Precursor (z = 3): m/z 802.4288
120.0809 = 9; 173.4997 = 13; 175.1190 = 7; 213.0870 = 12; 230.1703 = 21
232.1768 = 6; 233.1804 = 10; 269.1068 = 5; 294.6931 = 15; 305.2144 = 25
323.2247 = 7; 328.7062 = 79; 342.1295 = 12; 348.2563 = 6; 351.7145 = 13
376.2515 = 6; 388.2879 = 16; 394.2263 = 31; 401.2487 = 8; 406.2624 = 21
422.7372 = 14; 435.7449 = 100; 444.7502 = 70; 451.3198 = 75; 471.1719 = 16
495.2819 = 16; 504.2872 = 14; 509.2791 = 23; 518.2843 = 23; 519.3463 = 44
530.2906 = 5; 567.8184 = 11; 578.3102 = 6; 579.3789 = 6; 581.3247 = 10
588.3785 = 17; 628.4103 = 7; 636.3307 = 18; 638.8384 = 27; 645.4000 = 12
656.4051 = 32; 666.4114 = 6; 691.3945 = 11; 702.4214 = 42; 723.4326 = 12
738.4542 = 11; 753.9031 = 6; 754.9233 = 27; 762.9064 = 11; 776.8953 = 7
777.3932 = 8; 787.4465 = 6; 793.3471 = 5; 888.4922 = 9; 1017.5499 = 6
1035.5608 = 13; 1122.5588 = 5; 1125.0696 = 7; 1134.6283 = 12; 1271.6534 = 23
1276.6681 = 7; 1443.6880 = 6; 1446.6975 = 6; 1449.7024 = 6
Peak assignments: immonium F 120.0809, internal-PD 213.0870, internal-HM 269.1068, y2++ 294.6931, whole tag 305.2144, b3++ 328.7062, internal-PDE 342.1295, y4++ 351.7145, b4++ 394.2263, y5++ 401.2487, b1+ 406.2624, b5-H2O++ 435.7449, b5++ 444.7502, y1+ 451.3198, internal-PDEE 471.1719, b6-H2O++ 509.2791, b6++ 518.2843, b2+ 519.3463, y7++ 530.2906, b7++ 567.8184, y2+ 588.3785, a3+ 628.4103, y9++ 636.3307, y3+ 645.4000, b3+ 656.4051, y4+ 702.4214, b4+ 787.4465, b5+ 888.4922, b6-H2O+ 1017.5499, b6+ 1035.5608, b7+ 1134.6283, y9+ 1271.6534
Best candidate: [+304.2071]-TIHMTFVPDEEVGGHK[+304.2071]
Assignment confidence: 0.99
Modifications: a TMTpro tag on the N-terminus and a TMTpro tag on K16
Theoretical neutral mass: 2404.2706 Da
Precursor mass error: -2.5 ppm
Explained intensity: 71%
Bond coverage: 13 of 15
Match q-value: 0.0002
Observed mass: 2404.265 Da
Order taken from the database: P8-D9

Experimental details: Sample organism: Rattus norvegicus. Conditions of this sample: material: whole brain. Digestion enzyme: trypsin. The measurements used Orbitrap Fusion as the mass spectrometer and HCD for fragmentation.